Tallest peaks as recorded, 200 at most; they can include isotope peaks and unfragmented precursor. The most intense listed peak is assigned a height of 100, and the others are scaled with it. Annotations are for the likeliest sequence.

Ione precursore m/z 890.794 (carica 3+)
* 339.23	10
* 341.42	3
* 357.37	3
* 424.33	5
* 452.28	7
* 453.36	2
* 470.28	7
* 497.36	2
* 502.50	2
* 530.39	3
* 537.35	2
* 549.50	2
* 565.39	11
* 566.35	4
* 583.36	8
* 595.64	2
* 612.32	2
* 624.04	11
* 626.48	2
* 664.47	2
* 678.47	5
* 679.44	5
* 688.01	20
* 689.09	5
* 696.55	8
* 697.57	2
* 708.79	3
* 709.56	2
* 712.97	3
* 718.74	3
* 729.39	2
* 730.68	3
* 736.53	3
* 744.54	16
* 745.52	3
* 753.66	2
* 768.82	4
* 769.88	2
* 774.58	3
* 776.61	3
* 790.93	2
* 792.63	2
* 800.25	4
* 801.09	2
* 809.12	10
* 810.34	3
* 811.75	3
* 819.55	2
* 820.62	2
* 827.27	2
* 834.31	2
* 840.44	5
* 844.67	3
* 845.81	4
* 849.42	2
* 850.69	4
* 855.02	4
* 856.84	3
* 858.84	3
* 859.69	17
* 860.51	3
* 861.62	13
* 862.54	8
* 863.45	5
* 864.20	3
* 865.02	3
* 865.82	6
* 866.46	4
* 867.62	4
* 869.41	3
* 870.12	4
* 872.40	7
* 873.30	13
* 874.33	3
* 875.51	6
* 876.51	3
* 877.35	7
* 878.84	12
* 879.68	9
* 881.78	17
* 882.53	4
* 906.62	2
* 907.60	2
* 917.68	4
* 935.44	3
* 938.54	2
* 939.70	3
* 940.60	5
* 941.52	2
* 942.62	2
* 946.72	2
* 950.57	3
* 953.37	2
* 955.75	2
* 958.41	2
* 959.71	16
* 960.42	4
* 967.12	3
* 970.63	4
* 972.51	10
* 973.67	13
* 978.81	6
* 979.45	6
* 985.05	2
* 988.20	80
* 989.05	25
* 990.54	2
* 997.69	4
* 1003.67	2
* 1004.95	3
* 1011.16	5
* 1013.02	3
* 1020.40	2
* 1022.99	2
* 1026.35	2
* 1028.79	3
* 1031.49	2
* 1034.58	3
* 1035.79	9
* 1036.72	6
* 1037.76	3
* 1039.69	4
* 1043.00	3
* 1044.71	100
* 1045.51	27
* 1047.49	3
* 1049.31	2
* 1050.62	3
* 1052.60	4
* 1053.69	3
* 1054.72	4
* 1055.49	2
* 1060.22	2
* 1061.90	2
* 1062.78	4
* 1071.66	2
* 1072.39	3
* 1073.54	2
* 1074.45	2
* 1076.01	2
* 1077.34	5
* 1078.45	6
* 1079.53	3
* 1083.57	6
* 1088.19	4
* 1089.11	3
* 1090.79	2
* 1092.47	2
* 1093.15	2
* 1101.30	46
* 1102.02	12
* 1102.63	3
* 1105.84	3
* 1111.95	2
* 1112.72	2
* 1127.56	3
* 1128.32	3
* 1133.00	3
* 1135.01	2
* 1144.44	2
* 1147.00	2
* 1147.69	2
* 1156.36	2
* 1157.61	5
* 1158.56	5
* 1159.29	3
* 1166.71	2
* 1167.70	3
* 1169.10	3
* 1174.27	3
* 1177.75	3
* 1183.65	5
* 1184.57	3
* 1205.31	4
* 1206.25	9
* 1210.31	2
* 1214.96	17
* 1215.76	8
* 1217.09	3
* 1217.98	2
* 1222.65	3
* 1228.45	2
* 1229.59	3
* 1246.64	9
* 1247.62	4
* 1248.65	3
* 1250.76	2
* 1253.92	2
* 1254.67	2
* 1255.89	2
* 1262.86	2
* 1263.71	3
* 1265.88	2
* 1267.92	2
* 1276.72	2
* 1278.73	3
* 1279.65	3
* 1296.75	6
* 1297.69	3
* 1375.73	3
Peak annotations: y5 at 565.39; y6 at 664.47; y8 at 906.62; y11 at 1246.64; y11 2+ at 624.04; y12 2+ at 688.01; y13 2+ at 744.54; y14 2+ at 809.12; y15 2+ at 859.69; y17 2+ at 959.71; y18 2+ at 988.20; y19 2+ at 1044.71; y20 2+ at 1101.30; y22 2+ at 1214.96; b3 at 357.37; b4 at 470.28; b6 at 696.55; b8 at 882.53; b10 at 1054.72; b11 at 1183.65; b12 at 1296.75; b3-H2O at 339.23; y19-H2O 2+ or y9 at 1035.79; y5 iso1 at 566.35; b6 iso1 at 697.57; b11 iso1 at 1184.57; y11 iso1 at 1247.62; b12 iso1 at 1297.69
Top candidate: EINLIIGEATEIKPNENQVM[Oxidation]VGDK [98%]
Elemental formula: C114H192N30O41S
Calculated monoisotopic mass: 2669.3582 Da
Share of listed intensity explained: 39%
Backbone bonds with an ion: 15 of 23
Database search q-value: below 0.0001
Neutral mass: 2669.360 Da
Residues whose order the peaks leave open: E1-I2, P14-E16, N17-Q18, M20-K24

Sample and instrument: Species listed for the study: Bathymodiolus thermophilus and Bathymodiolus azoricus. Sample conditions: material: gill tissue. The protease used was trypsin. Fragment masses are of low resolution, good to about 0.5 m/z.